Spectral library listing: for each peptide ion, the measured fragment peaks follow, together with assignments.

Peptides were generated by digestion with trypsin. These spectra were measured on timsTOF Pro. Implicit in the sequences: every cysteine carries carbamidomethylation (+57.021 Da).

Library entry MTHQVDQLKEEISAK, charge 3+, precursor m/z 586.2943
254.147	233	?
266.127	243	?
325.145	172	?
326.128	239	?
334.132	239	?
370.152	241	b3
387.172	278	?
402.726	284	y7^2+
406.183	264	?
418.259	193	y4
429.096	183	?
433.164	176	?
475.080	203	?
491.915	262	?
498.212	284	b4
508.935	370	y13^3+
509.602	550	?
511.635	233	?
512.126	181	?
512.636	364	?
519.091	163	?
522.269	192	?
528.250	177	?
530.132	259	?
532.128	167	?
540.774	327	?
542.620	374	y14^3+
543.281	165	?
545.681	178	?
546.740	171	?
554.154	163	?
554.772	275	?
558.137	311	?
566.763	164	?
571.638	293	?
572.291	213	y10-NH3^2+
580.809	183	y10^2+
597.268	227	b5
605.801	254	b10^2+
611.312	173	?
630.334	195	y11^2+
630.842	321	?
658.340	286	y6-H2O
676.346	999	y6
676.820	241	?
677.061	171	?
685.857	793	y12-NH3^2+
694.375	519	y12^2+
694.867	175	?
695.369	269	?
712.289	260	?
721.359	321	?
729.320	212	?
762.901	268	y13^2+
763.404	495	y13^2+ isotope
804.442	617	y7
805.428	190	?
813.421	224	y14^2+
813.925	463	?
822.341	274	b7-H2O
823.408	197	?
825.407	201	?
840.359	457	b7
953.442	164	b8
Certainty: near certain